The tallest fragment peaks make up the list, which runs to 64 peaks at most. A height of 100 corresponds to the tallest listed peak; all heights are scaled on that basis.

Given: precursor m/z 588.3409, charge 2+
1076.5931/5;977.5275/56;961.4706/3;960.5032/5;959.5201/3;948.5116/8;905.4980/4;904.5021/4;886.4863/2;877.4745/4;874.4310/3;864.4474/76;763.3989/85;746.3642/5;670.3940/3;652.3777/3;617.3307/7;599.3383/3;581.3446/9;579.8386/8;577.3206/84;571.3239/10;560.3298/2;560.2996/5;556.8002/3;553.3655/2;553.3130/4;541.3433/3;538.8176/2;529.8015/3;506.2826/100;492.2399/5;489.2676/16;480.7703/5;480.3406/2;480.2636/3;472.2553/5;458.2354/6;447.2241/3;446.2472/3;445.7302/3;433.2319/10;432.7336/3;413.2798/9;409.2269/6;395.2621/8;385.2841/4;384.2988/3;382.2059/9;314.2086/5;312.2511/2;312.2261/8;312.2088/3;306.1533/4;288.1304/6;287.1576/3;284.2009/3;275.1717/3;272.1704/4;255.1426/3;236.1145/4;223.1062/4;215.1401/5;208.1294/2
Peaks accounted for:
mz,ion
272.17,y2
409.23,y3
506.28,y4
577.32,y5
763.40,y6
382.21,y6++
864.45,y7
432.73,y7++
977.53,y8
489.27,y8++
1076.59,y9
312.23,b3
413.28,b4
670.39,b6
904.50,b8
255.14,y2-NH3
560.30,y5-NH3
746.36,y6-NH3
959.52,y8-H2O
960.50,y8-NH3
480.26,y8-H2O++
529.80,y9-H2O++
395.26,b4-H2O
581.34,b5-H2O
652.38,b6-H2O
886.49,b8-H2O
215.14,internal LT
306.15,internal APH
314.21,internal VLT
472.26,internal LTWA
905.50,b8 isotope
Sequences that fit:
* VVLTWAPHPR (confidence 99%)
Modifications: none; Theoretical neutral mass: 1174.6611 Da; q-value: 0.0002; Protein: N-succinylornithine carbamoyltransferase (argF', A0A412ZH87); Observed mass: 1174.667 Da

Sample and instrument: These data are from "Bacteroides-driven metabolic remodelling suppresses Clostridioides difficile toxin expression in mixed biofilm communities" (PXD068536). The biological material was derived from Phocaeicola dorei CL02T00C15. The sample: strain: CL02T00C15; medium: SAB+ broth. Proteins were proteolysed with trypsin. Data were collected on timsTOF Pro.